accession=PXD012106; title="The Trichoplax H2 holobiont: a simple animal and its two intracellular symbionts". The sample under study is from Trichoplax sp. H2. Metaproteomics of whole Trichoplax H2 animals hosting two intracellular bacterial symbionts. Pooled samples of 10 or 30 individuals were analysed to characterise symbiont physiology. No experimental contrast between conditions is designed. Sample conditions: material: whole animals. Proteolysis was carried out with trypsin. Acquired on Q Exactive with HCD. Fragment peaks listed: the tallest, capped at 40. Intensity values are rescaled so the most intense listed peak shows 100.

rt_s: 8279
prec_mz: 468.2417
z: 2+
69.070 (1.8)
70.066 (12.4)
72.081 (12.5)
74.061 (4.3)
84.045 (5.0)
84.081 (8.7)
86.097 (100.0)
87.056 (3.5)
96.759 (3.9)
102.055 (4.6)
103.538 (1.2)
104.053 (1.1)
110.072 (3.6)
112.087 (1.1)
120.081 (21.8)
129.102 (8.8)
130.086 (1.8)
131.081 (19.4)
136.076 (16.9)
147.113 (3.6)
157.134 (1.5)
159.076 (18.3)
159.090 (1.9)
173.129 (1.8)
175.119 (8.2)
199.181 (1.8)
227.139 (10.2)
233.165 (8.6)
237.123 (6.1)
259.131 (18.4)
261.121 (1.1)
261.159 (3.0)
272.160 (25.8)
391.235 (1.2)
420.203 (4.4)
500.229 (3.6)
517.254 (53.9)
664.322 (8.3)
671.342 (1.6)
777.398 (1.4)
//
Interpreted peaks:
175.119  y1
420.203  y4
517.254  y5
259.131  y5^2+
664.322  y6
159.076  b2
272.160  b3
500.229  y5-NH3
131.081  a2
233.165  internal LF-CO
261.159  internal LF
70.066  imm P
86.097  imm L/I
104.053  imm M
112.087  imm R-NH3
120.081  imm F
Candidate: SALFPGGMR (almost certain, 99%)
PTMs: none
Precursor error: -0.7 ppm
Neutral mass: 934.469 Da